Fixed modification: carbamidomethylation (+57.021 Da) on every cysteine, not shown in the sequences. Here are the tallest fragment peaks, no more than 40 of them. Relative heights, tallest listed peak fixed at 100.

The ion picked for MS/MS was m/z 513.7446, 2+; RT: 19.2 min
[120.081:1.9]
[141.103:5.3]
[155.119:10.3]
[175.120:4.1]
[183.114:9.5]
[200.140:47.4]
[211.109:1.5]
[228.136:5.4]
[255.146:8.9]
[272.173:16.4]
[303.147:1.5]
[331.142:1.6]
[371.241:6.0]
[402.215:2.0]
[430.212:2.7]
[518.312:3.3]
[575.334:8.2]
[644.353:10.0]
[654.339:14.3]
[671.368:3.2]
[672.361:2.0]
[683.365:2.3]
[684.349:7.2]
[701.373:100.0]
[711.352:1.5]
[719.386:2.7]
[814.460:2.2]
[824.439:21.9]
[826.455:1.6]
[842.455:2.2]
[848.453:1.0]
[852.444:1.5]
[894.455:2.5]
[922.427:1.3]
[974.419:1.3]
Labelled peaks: [(175.120, "y1"), (272.173, "y2"), (371.241, "y3"), (518.312, "y4"), (575.334, "y5"), (228.136, "b2"), (255.146, "y2-NH3"), (644.353, "y6-H3PO4"), (701.373, "y7-H3PO4"), (814.460, "y8-H3PO4"), (211.109, "b2-NH3"), (200.140, "a2"), (120.081, "imm. F")]
Suggested sequence: NIGS(+79.97)GFVPR
Reliability: 99%
Mods: phosphorylation on S4 | Formula: C42H68N13O15P | Calculated monoisotopic mass: 1025.4695 Da | Intensity explained: 68% | Backbone bonds with an ion: 6 of 8

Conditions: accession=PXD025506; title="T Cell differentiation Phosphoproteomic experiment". Taxonomy: Mus musculus. Proteins were cut into peptides with trypsin. Analysis was carried out on Q Exactive HF.